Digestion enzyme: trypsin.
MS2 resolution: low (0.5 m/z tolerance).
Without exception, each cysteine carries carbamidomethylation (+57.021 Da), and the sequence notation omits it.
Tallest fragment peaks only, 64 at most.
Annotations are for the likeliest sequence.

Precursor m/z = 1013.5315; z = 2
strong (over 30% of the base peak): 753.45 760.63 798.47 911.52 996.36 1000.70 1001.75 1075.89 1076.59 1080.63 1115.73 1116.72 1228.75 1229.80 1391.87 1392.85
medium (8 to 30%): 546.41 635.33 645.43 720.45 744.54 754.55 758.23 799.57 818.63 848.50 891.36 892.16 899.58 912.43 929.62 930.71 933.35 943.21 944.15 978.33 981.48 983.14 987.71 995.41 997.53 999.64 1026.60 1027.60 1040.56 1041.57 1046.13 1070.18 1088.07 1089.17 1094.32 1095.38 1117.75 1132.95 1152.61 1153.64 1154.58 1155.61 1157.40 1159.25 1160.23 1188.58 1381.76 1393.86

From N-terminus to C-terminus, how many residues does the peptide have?
The peptide has 18 residues.

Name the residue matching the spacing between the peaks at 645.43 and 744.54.
That is a gap of 99.11, so it matches valine (V) (residue mass 99.07).

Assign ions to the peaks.
546.41 y5 | 645.43 y6 +V | 744.54 y7 +V | 929.62 y9 +NA | 1000.70 y10 +A | 1115.73 y11 +D | 1228.75 y12 +I | 1391.87 y13 +Y | 760.63 y14(2+) +K | 635.33 b5 | 798.47 b6 +Y | 911.52 b7 +I | 1026.60 b8 +D | 1381.76 b12 | 1080.63 b9-17 | 799.57 b6 isotope | 912.43 b7 isotope | 930.71 y9 isotope | 1001.75 y10 isotope | 1027.60 b8 isotope | 1116.72 y11 isotope | 1229.80 y12 isotope | 1392.85 y13 isotope

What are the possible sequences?
MLFDKYIDANAVVTGLQK
Confidence in the match: 0.99
Other candidates: none in contention